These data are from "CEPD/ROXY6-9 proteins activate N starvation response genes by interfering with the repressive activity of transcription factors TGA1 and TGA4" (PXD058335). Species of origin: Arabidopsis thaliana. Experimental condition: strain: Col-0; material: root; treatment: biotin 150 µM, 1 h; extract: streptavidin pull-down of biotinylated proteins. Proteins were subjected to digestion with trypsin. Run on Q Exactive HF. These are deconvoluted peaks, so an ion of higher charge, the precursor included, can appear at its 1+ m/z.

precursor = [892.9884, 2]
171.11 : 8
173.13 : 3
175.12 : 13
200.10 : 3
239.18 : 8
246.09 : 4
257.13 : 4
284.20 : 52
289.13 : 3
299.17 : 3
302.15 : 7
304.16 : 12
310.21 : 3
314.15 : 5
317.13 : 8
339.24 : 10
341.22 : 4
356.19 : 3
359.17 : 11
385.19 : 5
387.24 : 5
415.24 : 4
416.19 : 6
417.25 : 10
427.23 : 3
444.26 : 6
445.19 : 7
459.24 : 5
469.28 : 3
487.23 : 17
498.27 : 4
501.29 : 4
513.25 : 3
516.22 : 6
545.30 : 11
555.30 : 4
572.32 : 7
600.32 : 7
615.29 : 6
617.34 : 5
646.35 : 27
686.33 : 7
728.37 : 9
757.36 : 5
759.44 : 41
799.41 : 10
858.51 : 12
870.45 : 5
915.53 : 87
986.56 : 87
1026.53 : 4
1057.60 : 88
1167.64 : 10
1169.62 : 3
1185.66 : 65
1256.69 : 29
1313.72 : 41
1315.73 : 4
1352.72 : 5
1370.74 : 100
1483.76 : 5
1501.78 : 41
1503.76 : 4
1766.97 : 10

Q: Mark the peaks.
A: {"171.11": "b2+", "175.12": "y1+", "200.10": "internal AQ", "246.09": "internal MGG", "284.20": "b3+", "299.17": "internal AAGV", "302.15": "internal GIM", "304.16": "y2+", "314.15": "internal GGAQ", "317.13": "internal MGGA", "341.22": "internal AGVL", "359.17": "internal GIMG", "387.24": "a4+", "415.24": "b4+", "417.25": "y3+", "545.30": "y4+", "572.32": "a7+", "600.32": "b7+", "646.35": "y5+", "728.37": "b8+", "759.44": "y6+", "799.41": "b9+", "858.51": "y7+", "870.45": "b10+", "915.53": "y8+", "986.56": "y9+", "1026.53": "b12+", "1057.60": "y10+", "1185.66": "y11+", "1256.69": "y12+", "1313.72": "y13+", "1352.72": "y14-H2O+", "1370.74": "y14+", "1483.76": "y15-H2O+", "1501.78": "y15+"}

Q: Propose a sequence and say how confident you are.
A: IGIMGGAQAAGVLTQIER
Chance of being right: 0.99